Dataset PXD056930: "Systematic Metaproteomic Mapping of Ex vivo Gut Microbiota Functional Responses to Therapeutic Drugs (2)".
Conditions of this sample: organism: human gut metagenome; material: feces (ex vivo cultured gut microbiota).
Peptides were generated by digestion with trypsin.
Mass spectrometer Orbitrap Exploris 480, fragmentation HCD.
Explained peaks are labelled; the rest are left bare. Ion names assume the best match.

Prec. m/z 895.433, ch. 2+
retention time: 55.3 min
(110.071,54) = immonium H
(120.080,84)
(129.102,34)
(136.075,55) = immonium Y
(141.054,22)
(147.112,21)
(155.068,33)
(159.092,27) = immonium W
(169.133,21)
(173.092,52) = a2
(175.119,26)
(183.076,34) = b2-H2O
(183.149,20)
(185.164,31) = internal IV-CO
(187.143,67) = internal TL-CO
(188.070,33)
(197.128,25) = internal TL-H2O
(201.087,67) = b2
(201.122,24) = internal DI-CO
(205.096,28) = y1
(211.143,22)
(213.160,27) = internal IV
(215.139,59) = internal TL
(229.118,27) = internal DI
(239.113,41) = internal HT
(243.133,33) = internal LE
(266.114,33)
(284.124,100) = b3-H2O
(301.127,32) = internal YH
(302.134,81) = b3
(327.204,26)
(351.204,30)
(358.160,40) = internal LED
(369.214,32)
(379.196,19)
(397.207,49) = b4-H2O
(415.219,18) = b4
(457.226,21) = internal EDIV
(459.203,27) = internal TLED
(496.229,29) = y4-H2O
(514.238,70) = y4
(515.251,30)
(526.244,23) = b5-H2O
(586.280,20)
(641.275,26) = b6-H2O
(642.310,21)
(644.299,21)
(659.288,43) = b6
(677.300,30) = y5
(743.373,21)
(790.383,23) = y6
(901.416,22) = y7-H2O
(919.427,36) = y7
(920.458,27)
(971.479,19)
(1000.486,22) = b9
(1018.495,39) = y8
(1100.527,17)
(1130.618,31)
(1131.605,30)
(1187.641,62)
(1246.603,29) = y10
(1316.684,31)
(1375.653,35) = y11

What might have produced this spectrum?
EATLEDIVELYHTAW, probability 99%

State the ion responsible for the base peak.
m/z 284.124: b3-H2O, the first 3 residues (EAT), charge 1+ after loss of water.

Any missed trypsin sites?
Missed cleavages: none.

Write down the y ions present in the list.
y1, y4, y5, y6, y7, y8, y10 and y11.